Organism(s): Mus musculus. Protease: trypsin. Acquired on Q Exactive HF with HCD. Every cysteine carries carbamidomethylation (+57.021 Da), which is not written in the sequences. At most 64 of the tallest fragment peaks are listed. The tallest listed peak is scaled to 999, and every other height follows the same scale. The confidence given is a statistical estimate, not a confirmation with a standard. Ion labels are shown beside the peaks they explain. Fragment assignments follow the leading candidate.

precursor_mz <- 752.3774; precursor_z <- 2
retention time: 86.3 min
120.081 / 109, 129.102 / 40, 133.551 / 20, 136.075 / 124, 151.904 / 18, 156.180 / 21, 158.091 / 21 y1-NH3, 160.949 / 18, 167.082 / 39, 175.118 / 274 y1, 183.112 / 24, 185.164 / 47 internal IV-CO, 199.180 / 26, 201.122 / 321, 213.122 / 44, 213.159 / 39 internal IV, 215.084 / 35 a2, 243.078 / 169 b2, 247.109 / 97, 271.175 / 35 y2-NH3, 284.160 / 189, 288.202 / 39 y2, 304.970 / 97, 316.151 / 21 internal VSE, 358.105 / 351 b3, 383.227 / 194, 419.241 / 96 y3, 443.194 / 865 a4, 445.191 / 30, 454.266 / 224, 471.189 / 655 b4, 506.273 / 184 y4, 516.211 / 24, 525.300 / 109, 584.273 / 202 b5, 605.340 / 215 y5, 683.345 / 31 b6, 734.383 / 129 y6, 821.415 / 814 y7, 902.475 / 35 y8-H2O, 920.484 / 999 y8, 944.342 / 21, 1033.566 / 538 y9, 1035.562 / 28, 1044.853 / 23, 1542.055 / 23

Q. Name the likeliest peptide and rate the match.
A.
#1 [-17.0265]-QMDIIVSEVSMIR [0.99]

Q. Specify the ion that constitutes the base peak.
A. mz=920.484; ion=y8; description=the last 8 residues (VSEVSMIR), charge 1+

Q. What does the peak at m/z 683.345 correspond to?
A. m/z: 683.345 | Ion: b6 | Description: the first 6 residues (QMDIIV), charge 1+

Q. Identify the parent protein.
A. DNA-directed RNA polymerase II subunit RPB2 (Polr2b, Q8CFI7), residues 593 to 605.

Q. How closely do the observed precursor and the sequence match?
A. Theory gives m/z 752.3809; the error is then -4.7 ppm.